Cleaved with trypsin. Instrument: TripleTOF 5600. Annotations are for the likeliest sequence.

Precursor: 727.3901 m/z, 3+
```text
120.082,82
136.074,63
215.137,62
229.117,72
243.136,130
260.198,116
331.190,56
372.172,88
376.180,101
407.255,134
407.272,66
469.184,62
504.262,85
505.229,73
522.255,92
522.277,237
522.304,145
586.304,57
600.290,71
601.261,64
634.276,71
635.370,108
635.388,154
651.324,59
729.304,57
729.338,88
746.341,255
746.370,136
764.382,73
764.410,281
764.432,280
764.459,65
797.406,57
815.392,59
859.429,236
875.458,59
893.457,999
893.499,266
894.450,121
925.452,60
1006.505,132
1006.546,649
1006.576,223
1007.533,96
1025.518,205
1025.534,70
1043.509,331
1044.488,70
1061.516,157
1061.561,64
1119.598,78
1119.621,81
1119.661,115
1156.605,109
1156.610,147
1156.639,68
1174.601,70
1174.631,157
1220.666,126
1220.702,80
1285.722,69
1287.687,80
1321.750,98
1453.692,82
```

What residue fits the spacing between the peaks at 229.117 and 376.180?
The separation is 147.063, consistent with phenylalanine (F) at residue mass 147.068.

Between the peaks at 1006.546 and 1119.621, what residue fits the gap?
The match is leucine or isoleucine (L/I): gap 113.075, residue mass 113.084.

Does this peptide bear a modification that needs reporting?
No modification to report.

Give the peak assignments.
893.457: y7
1006.546: y8
1043.509: b9-18
764.410: y6
746.341: b6
859.429: b7
1025.518: y17-17(2+)
1061.516: b9
407.255: y3
1220.666: y10
260.198: y2
1156.605: b10-18
635.370: y5
376.180: b3
372.172: int. LEE
120.082: immonium F
1119.621: y9
1287.687: b11
505.229: int. EIDF
229.117: b2
1044.488: b9-17
1174.601: b10
601.261: b5-17
215.137: int. LT
875.458: y7-18
729.304: b6-17

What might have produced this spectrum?
IDFQNQLTTLLEEIDFIK
Estimated confidence: confident

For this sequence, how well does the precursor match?
We calculate m/z 727.3877, so the error is +3.3 ppm.

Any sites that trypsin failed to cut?
No missed cleavages.